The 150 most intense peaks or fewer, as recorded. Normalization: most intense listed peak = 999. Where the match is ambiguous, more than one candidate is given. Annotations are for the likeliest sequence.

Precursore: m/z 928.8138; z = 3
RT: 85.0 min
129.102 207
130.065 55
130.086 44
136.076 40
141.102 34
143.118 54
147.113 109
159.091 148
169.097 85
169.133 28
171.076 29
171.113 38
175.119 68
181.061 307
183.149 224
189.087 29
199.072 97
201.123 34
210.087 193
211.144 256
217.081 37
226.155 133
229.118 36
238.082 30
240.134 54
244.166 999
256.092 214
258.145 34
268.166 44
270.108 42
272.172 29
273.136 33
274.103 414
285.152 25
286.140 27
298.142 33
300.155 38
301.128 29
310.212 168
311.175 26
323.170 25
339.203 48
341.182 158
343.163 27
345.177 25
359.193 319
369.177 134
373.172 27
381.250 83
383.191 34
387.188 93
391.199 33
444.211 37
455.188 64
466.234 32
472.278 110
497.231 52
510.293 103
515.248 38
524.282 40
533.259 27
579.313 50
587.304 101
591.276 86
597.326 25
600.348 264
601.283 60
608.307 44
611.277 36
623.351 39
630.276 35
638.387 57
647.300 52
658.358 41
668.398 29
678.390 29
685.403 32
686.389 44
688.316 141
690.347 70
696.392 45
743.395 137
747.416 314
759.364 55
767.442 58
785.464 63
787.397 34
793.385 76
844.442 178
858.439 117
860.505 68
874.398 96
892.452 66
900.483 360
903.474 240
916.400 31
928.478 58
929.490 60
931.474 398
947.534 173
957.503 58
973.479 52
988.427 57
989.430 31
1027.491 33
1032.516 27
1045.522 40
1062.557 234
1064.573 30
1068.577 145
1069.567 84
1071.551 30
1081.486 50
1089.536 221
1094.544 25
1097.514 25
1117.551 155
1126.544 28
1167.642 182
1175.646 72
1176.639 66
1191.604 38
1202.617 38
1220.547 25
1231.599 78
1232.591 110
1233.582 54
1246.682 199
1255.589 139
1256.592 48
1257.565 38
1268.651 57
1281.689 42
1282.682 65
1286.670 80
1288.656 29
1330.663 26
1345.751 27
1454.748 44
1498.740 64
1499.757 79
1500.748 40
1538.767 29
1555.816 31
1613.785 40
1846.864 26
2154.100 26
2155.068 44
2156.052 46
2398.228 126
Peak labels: 175.119 y1; 600.348 y6; 747.416 y7; 860.505 y8; 947.534 y9; 1062.557 y10; 1175.646 y11; 1246.682 y12; 1345.751 y13; 1069.567 y21^2; 533.259 b6; 647.300 b7; 916.400 b10; 1126.544 b12; 343.163 b4-H2O; 444.211 b5-H2O; 515.248 b6-H2O; 630.276 b7-NH3; 1176.639 y11 M+1
Proposed peptides:
1. SATTTANPGDPLQANVAIDSLFPAASVR, probability 90%
Modifications: none; Theoretical neutral mass: 2783.4090 Da; Error: +3.8 ppm; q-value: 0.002; Precursor neutral mass: 2783.420 Da; Cleavage: one end was not made by the enzyme; Order taken from the database: S1-A6, P8-D10, P11-L12, Q13-N15, P23-V27

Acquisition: The biological material was derived from Candidatus Methylomirabilis lanthanidiphila. Recorded for this sample: material: enriched S-layer patches from bioreactor enrichment culture; medium: nitrite mineral medium with methane; extract: S-layer enrichment (SDS boiling, ultracentrifugation). Protease: trypsin. The instrument used was Q Exactive.